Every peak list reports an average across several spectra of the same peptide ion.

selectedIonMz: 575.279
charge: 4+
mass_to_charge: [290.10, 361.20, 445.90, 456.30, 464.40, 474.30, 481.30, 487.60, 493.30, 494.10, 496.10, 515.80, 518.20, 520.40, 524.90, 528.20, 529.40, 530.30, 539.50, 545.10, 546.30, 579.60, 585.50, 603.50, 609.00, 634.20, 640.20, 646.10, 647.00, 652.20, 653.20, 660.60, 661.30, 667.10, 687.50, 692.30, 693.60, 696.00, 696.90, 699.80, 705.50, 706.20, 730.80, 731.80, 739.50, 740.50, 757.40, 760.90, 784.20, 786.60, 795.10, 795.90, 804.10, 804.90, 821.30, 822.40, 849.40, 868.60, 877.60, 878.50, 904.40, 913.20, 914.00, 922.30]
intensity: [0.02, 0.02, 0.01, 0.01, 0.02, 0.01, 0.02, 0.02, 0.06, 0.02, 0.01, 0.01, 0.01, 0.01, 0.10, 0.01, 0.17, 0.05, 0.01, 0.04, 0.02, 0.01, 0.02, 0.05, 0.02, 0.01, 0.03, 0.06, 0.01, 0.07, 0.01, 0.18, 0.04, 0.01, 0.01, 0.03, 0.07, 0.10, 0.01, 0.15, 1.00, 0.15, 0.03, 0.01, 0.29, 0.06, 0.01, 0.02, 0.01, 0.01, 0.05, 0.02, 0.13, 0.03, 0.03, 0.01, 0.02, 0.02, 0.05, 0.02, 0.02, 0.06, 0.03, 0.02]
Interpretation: AIC(+57.02)EAFESANNTHGLNLTAHK (prob. 99%)
Chemical formula: C97H152N30O33S; Calculated monoisotopic mass: 2297.0859 Da; Explained intensity: 50%; Bond coverage: 6 of 20; Protein: Probable diguanylate cyclase DgcJ (dgcJ, P76237); Protein positions: 82-102; Taxon: Escherichia coli; Order not fixed by the main ion series: A1-I2, C3-A5, N10-K21
What each peak is: 545.10 = b5, 660.60 = y12^2, 692.30 = b6, 696.00 = y13^2, 705.50 = y19^3, 739.50 = y14^2, 804.10 = y15^2, 821.30 = b7, 822.40 = b7 M+1, 877.60 = y16^2

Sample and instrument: This one is from Escherichia coli. Acquired with CID fragmentation. The fragment scans are low resolution (about ±0.5 m/z).